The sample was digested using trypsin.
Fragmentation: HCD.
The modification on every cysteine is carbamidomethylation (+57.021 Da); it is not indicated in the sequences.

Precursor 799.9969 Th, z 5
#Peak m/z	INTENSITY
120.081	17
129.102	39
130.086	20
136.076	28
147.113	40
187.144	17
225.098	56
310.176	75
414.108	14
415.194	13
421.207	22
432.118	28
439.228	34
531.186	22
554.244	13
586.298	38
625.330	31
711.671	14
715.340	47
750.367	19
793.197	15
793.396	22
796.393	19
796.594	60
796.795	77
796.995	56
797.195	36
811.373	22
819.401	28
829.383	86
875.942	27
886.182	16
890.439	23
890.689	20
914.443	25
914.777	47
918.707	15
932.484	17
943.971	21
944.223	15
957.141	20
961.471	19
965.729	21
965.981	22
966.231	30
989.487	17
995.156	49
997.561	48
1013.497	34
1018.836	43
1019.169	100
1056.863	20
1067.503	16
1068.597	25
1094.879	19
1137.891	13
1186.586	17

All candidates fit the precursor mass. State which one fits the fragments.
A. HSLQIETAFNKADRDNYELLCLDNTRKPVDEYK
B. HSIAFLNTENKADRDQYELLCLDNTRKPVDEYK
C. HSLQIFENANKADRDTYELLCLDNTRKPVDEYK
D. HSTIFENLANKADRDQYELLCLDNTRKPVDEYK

Answer: D

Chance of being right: 99%
Explained peaks: 147.113: y1, 310.176: y2, 554.244: y4, 750.367: y6, 625.330: y10^2, 819.401: y13^2, 875.942: y14^2, 932.484: y15^2, 914.443: y22^3, 957.141: y23^3, 995.156: y24^3, 1018.836: y25^3, 225.098: b2, 439.228: b4, 586.298: b5, 715.340: b6, 829.383: b7, 415.194: b7^2, 1013.497: b9, 711.671: b18^3, 1186.586: b30^3, 129.102: y1-H2O, 130.086: y1-NH3, 421.207: y3-H2O, 811.373: b7-H2O, 796.393: precursor-H2O^5, 796.594: precursor-NH3^5, 120.081: F immonium, 136.076: Y immonium, 796.795: precursor-NH3^5 13C, 796.995: precursor-NH3^5 13C2, 797.195: precursor-NH3^5 13C3, 914.777: y22^3 13C, 1019.169: y25^3 13C